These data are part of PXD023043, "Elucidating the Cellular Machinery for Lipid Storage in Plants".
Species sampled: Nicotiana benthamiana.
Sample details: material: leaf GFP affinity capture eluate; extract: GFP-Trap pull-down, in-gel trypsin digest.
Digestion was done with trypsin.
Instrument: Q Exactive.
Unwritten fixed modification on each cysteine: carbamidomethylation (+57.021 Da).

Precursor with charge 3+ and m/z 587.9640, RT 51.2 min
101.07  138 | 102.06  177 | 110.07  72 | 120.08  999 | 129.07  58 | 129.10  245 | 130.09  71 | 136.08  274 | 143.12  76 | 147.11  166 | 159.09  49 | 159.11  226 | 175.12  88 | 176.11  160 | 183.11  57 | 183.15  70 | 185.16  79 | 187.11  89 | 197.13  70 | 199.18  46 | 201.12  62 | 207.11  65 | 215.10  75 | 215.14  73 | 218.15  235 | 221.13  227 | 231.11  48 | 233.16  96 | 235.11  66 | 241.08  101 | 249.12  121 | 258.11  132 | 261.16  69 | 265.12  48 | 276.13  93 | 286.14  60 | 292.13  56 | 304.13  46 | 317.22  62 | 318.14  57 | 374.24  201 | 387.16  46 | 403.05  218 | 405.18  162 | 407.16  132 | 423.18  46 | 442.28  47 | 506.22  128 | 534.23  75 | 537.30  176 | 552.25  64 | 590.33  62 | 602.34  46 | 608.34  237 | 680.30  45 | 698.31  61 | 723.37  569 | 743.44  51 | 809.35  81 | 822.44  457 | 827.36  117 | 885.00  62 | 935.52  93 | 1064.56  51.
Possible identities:
- FTSSFQEIVDAYGVAK | 0.99
Modifications: none | Calculated monoisotopic mass: 1760.8621 Da | Cleavages seen: 12 of 15 | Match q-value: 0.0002 | Measured neutral mass: 1760.870 Da
Assignments: 147.11 y1; 218.15 y2; 317.22 y3; 159.11 y3²⁺; 374.24 y4; 537.30 y5; 608.34 y6; 723.37 y7; 822.44 y8; 935.52 y9; 1064.56 y10; 249.12 b2; 423.18 b4; 827.36 b7; 129.10 y1-H2O; 130.09 y1-NH3; 201.12 y2-NH3; 231.11 b2-H2O; 318.14 b3-H2O; 405.18 b4-H2O; 552.25 b5-H2O; 680.30 b6-H2O; 809.35 b7-H2O; 221.13 a2; 187.11 internal-VD-CO; 207.11 internal-SF-CO; 215.10 internal-VD; 235.11 internal-SF; 258.11 internal-QE; 276.13 internal-FQ; 286.14 internal-VDA; 292.13 internal-AYG; 407.16 internal-DAYG; 101.07 Imm-Q; 102.06 Imm-E; 120.08 Imm-F; 136.08 Imm-Y